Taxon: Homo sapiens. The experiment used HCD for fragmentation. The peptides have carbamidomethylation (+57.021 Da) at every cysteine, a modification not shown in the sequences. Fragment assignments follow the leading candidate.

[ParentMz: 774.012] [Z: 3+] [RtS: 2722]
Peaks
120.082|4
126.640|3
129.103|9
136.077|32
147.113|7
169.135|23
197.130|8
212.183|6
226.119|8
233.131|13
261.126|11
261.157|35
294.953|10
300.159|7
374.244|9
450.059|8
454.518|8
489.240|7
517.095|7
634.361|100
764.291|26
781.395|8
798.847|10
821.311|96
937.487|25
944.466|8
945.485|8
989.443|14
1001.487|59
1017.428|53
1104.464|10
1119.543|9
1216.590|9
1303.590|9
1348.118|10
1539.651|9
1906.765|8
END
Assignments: 147.113 is y1 +K; 261.157 is y2 +N; 374.244 is y3 +L; 634.361 is y5 +PY; 781.395 is y6 +M[Oxidation]; 944.466 is y7 +Y; 1001.487 is y8 +G; 1216.590 is y10 +SQ; 1303.590 is y11 +S; 764.291 is b6; 821.311 is b7 +G; 1017.428 is b9 +PV; 1104.464 is b10 +S; 1539.651 is b14; 129.103 is y1-18; 937.487 is y8-64; 989.443 is a9; 169.135 is PV-28 internal; 197.130 is PV internal; 233.131 is PY-28 internal; 261.126 is PY internal; 120.082 is immonium F; 136.077 is immonium Y
Possible sequences: {"FRDDDDGPVSSQGYM[Oxidation]PYLNK": "confident, 99%"}
Theoretical neutral mass: 2319.0114 Da
Explained intensity: 84%
Bond coverage: 11 of 19
Protein's organism: Homo sapiens
Neutral mass: 2319.014 Da
Residues the ladder does not order: F1-D6, P8-V9, S11-Q12, P16-Y17